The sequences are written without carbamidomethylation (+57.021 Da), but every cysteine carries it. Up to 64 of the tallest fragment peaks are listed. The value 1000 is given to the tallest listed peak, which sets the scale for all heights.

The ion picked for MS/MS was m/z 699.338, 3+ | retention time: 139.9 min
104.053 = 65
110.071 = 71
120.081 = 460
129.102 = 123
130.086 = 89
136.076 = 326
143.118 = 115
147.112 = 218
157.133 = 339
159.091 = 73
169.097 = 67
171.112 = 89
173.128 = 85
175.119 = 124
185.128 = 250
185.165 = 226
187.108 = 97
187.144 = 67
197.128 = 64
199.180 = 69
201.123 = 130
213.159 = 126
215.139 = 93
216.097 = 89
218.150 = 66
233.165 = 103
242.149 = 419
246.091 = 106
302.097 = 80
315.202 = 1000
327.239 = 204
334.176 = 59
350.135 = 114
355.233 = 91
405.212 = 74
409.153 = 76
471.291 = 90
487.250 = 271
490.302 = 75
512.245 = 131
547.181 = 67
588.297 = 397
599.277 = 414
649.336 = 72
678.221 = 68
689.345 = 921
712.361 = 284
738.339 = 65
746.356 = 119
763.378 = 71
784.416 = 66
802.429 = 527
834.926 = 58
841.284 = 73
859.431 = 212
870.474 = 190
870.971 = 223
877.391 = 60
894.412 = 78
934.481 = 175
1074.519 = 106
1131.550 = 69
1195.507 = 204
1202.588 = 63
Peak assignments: {"147.112": "y(1)", "218.150": "y(2)", "315.202": "y(3)", "487.250": "y(5)", "588.297": "y(6)", "689.345": "y(7)", "802.429": "y(8)", "1131.550": "y(11)", "1202.588": "y(12)", "185.128": "b(2)", "242.149": "b(3)", "355.233": "b(4)", "649.336": "b(6)", "763.378": "b(7)", "894.412": "b(8)", "1195.507": "b(11)", "129.102": "y(1)-H2O", "130.086": "y(1)-NH3", "201.123": "y(2)-NH3", "784.416": "y(8)-H2O", "746.356": "b(7)-NH3", "877.391": "b(8)-NH3", "157.133": "a(2)", "327.239": "a(4)", "143.118": "int LG-CO", "169.097": "int PA", "171.112": "int LG", "185.165": "int VL-CO", "187.144": "int LT-CO", "197.128": "int LT-H2O", "213.159": "int VL", "215.139": "int LT", "246.091": "int MN", "302.097": "int ADD", "334.176": "int GLY", "409.153": "int YMN", "104.053": "immonium M", "136.076": "immonium Y"}
Shortlist:
- ALGLYMNMADDVLTTGDPAK, 99%
PTMs: none
Calculated monoisotopic mass: 2094.9966 Da
Intensity explained: 67%
Bond coverage: 15 of 19

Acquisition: Sample conditions: organism: microbial mat metagenome (Epsilon- and Gammaproteobacteria); material: filamentous microbial biofilm; setting: shallow-water marine gas vent, about 3 m depth; extract: total protein, Laemmli buffer and urea, in-gel trypsin digest; method: label-free nanoLC-MS/MS, C18, Q Exactive HF, data-dependent acquisition. Peptides were produced with trypsin as the protease.